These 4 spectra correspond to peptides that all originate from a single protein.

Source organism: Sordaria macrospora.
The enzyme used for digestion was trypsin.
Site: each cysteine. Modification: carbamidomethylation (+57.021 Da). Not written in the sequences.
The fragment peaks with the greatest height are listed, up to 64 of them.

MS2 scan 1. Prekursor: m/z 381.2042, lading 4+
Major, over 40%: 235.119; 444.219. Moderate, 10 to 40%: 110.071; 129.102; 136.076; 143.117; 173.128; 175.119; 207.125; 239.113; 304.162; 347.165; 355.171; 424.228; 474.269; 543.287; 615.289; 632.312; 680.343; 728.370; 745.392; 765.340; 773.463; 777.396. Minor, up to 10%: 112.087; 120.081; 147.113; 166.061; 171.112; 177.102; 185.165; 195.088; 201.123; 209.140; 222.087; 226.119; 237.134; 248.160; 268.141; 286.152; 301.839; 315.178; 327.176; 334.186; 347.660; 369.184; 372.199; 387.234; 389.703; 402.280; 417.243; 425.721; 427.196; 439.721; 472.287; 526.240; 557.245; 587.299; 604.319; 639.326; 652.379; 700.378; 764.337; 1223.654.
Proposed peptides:
1. QRSPYLPHVPGDR, very strong
Peak labels:
* 110.071 = immonium H
* 112.087 = immonium R-NH3
* 136.076 = immonium Y
* 175.119 = y1
* 207.125 = PH-CO internal
* 209.140 = HV-CO internal
* 235.119 = PH internal
* 237.134 = HV internal
* 268.141 = b2-NH3
* 327.176 = b8+++
* 334.186 = PHV internal
* 347.165 = y3
* 355.171 = b3-NH3
* 372.199 = b3
* 427.196 = y4-NH3
* 444.219 = y4
* 543.287 = y5
* 604.319 = a5
* 615.289 = b5-NH3
* 632.312 = b5
* 680.343 = y6
* 728.370 = b6-NH3
* 745.392 = b6
* 777.396 = y7

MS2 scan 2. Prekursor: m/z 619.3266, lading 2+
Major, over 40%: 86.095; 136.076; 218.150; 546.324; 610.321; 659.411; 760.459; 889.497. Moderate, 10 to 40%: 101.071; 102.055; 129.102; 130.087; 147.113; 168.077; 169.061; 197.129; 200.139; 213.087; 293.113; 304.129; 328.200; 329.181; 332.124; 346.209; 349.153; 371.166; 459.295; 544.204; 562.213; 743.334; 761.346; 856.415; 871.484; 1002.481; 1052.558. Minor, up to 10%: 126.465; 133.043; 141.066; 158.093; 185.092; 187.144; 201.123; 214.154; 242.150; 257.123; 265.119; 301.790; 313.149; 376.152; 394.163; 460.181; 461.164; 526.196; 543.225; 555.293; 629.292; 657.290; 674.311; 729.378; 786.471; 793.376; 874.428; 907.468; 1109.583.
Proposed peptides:
1. QGYETLSIQAK, very strong
Peak labels:
* 86.095 = immonium L/I
* 101.071 = a1
* 102.055 = immonium E
* 129.102 = y1-H2O
* 130.087 = y1-NH3
* 136.076 = immonium Y
* 147.113 = y1
* 158.093 = a2
* 168.077 = b2-H2O
* 169.061 = b2-NH3
* 200.139 = y2-H2O
* 201.123 = y2-NH3
* 214.154 = IQ-CO internal
* 218.150 = y2
* 242.150 = IQ internal
* 265.119 = YE-CO internal
* 293.113 = YE internal
* 328.200 = y3-H2O
* 329.181 = y3-NH3
* 332.124 = b3-NH3
* 346.209 = y3
* 349.153 = b3
* 376.152 = YET-H2O internal
* 394.163 = YET internal
* 459.295 = y4
* 460.181 = b4-H2O
* 461.164 = b4-NH3
* 546.324 = y5
* 555.293 = y10++
* 562.213 = b5-NH3
* 610.321 = parent-H2O++
* 659.411 = y6
* 674.311 = b6-H2O
* 760.459 = y7
* 761.346 = b7-H2O
* 871.484 = y8-H2O
* 874.428 = b8-H2O
* 889.497 = y8
* 1002.481 = b9-H2O
* 1052.558 = y9
* 1109.583 = y10

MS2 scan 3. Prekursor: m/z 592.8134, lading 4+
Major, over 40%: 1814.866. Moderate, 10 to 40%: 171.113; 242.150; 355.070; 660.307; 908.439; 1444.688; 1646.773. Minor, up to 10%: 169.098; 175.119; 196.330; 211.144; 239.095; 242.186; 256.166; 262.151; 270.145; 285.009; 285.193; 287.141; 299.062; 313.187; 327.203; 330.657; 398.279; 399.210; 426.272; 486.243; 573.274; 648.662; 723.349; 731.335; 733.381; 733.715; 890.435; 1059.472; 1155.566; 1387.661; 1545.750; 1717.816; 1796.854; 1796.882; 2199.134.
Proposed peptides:
1. AVAALKPATTGTARPGSSASSSHSR, very strong
Peak labels:
* 169.098 = PA internal
* 171.113 = b2
* 175.119 = y1
* 242.150 = b3
* 242.186 = LK internal
* 256.166 = AAL internal
* 262.151 = y2
* 270.145 = PAT internal
* 285.193 = a4
* 287.141 = y5++
* 313.187 = b4
* 330.657 = y6++
* 398.279 = a5
* 399.210 = y3
* 426.272 = b5
* 486.243 = y4
* 573.274 = y5
* 660.307 = y6
* 733.381 = y23+++
* 1387.661 = y14
* 1444.688 = y15
* 1545.750 = y16
* 1646.773 = y17
* 1717.816 = y18
* 1796.854 = y19-H2O
* 1814.866 = y19

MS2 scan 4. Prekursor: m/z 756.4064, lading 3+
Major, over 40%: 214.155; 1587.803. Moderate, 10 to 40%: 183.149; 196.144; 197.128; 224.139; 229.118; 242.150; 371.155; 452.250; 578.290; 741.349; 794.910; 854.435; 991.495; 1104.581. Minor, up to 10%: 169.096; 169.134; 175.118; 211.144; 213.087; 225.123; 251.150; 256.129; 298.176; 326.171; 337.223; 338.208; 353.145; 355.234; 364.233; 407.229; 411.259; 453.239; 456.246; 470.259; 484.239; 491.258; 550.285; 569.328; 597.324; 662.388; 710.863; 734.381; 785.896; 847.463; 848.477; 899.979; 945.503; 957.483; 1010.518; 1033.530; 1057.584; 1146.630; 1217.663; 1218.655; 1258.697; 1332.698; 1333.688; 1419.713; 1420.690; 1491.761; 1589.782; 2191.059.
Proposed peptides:
1. QILDPIPASDLLHLYSSQTR, very strong
Peak labels:
* 169.096 = PA internal
* 175.118 = y1
* 183.149 = PI-CO internal
* 211.144 = PI internal
* 213.087 = DP internal
* 214.155 = a2
* 224.139 = b2-H2O
* 225.123 = b2-NH3
* 229.118 = LD internal
* 242.150 = b2
* 251.150 = LH internal
* 256.129 = PAS internal
* 326.171 = LDP internal
* 337.223 = b3-H2O
* 338.208 = b3-NH3
* 355.234 = b3
* 364.233 = LLH internal
* 371.155 = PASD internal
* 452.250 = b4-H2O
* 453.239 = b4-NH3
* 470.259 = b4
* 484.239 = PASDL internal
* 491.258 = y4
* 550.285 = b5-NH3
* 578.290 = y5
* 597.324 = PASDLL internal
* 662.388 = b6-H2O
* 741.349 = y6
* 785.896 = y14-NH3++
* 848.477 = b8
* 854.435 = y7
* 991.495 = y8
* 1033.530 = b10-NH3
* 1104.581 = y9
* 1217.663 = y10
* 1218.655 = y10 M+1
* 1258.697 = b12-H2O
* 1332.698 = y11
* 1419.713 = y12
* 1587.803 = y14

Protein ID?
Armadillo-like helical domain-containing protein (SMACR_08114, A0A8S8ZCU3).

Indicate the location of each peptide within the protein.
QILDPIPASDLLHLYSSQTR (62-81), AVAALKPATTGTARPGSSASSSHSR (87-111), QRSPYLPHVPGDR (431-443), QGYETLSIQAK (621-631).

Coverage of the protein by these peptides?
covered=69; length=667 residues; coverage=10%